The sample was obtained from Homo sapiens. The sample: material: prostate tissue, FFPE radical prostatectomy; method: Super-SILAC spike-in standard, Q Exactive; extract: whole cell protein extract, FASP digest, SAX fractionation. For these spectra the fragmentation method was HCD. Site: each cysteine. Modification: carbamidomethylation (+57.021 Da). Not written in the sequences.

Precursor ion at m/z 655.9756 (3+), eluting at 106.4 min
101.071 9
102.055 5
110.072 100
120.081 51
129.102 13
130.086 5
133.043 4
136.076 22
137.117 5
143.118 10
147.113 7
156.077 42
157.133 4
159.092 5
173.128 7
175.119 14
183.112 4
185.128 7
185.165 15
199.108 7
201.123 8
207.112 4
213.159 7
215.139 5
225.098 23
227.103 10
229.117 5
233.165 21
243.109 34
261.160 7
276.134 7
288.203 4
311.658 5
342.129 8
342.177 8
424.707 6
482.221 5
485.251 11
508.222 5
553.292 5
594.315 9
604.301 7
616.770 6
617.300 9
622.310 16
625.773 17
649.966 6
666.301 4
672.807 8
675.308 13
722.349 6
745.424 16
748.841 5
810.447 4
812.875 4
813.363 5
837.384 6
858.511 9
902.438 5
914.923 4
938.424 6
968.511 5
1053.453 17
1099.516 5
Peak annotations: Q immonium 101.071; E immonium 102.055; H immonium 110.072; F immonium 120.081; y1 156.077; internal-SL-CO 173.128; internal-SL-H2O 183.112; internal-PE-CO 199.108; internal-SL 201.123; b2 225.098; internal-PE 227.103; internal-Q[+0.9840]V 229.117; internal-LF-CO 233.165; y2 243.109; internal-LF 261.160; internal-FQ 276.134; b5^2+ 311.658; internal-PED 342.129; y3 342.177; b7^2+ 424.707; b8^2+ 482.221; b4 485.251; a5 594.315; b5-H2O 604.301; b11-H2O^2+ 616.770; y5 617.300; b5 622.310; b11^2+ 625.773; precursor-H2O^3+ 649.966; b12-H2O^2+ 666.301; y12^2+ 672.807; b12^2+ 675.308; b13^2+ 748.841; b14^2+ 812.875; y8 902.438; y16^2+ 914.923
Leading candidate: HSLFHPEDTGQ[+0.9840]VFQVSH
Posterior probability: 99%
Intensity explained: 70%; Bond coverage: 13 of 16; Protein: Prostate-specific antigen (KLK3, P07288); Position in protein: 78-94; Protein's organism: Homo sapiens; Observed mass: 1964.905 Da; Order not shown by the fragments: L3-F4, P6-E7, G10-Q11